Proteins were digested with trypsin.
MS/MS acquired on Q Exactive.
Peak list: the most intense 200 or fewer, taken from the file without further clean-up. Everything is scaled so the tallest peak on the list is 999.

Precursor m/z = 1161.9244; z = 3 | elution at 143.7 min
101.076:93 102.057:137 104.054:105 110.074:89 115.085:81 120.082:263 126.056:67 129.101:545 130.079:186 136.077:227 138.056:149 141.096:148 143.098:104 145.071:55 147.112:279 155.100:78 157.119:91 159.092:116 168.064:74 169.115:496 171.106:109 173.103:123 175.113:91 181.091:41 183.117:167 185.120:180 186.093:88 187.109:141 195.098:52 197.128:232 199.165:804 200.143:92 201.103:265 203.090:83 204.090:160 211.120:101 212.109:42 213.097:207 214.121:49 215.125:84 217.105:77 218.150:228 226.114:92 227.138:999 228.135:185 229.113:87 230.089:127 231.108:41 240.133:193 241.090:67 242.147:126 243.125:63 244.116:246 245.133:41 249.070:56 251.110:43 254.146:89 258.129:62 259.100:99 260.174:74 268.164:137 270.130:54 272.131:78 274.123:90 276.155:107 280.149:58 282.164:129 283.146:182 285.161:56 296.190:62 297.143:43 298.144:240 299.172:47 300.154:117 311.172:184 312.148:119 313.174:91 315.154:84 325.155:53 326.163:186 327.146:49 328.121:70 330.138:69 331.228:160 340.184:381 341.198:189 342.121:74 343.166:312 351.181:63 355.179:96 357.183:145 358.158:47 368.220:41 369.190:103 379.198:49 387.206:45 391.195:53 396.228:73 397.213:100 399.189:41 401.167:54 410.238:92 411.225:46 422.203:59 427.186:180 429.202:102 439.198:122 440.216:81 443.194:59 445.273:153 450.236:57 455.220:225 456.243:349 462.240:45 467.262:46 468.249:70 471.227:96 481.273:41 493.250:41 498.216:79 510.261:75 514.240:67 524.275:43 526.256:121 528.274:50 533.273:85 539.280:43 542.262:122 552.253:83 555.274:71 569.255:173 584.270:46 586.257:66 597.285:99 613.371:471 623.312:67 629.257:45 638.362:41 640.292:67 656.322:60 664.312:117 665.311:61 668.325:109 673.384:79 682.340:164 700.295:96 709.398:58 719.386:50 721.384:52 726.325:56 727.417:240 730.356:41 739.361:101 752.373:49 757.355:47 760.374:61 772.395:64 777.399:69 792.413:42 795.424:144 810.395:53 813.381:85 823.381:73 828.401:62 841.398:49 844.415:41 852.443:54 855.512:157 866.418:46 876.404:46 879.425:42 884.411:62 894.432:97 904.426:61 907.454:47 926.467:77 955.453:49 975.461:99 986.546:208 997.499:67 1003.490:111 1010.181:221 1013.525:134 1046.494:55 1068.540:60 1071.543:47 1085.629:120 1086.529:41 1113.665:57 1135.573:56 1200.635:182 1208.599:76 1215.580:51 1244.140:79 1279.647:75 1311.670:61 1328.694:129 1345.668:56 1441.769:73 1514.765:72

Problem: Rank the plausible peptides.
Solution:
1) ILNDPELMAAFKDPDVMAALQDVMKNPANLAK (prob. 0.99)

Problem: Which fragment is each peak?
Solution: {"147.112": "y1", "218.150": "y2", "331.228": "y3", "445.273": "y4", "613.371": "y6", "727.417": "y7", "855.512": "y8", "986.546": "y9", "1085.629": "y10", "1200.635": "y11", "1328.694": "y12", "1441.769": "y13", "721.384": "y13++", "1013.525": "y19++", "1208.599": "y22++", "1244.140": "y23++", "1279.647": "y24++", "1514.765": "y28++", "456.243": "b4", "682.340": "b6", "795.424": "b7", "926.467": "b8", "997.499": "b9", "1068.540": "b10", "129.101": "y1-H2O", "1311.670": "y12-NH3", "777.399": "b7-H2O", "274.123": "MAA internal", "299.172": "ANL internal", "340.184": "PEL internal", "387.206": "LMAA internal", "391.195": "FKD internal", "440.216": "LNDP internal", "443.194": "PDVM internal", "467.262": "PANLA internal", "471.227": "PELM internal", "542.262": "PELMA internal", "104.054": "imm(M)", "120.082": "imm(F)"}

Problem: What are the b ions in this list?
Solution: b4, b6, b7, b8, b9 and b10.

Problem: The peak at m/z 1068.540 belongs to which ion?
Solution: m/z 1068.540 is b10: the first 10 residues (ILNDPELMAA), charge 1+.

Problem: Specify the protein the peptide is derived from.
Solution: Hsp70-interacting protein 1 (LOC102586309, M1A0W0), residues 370 to 401.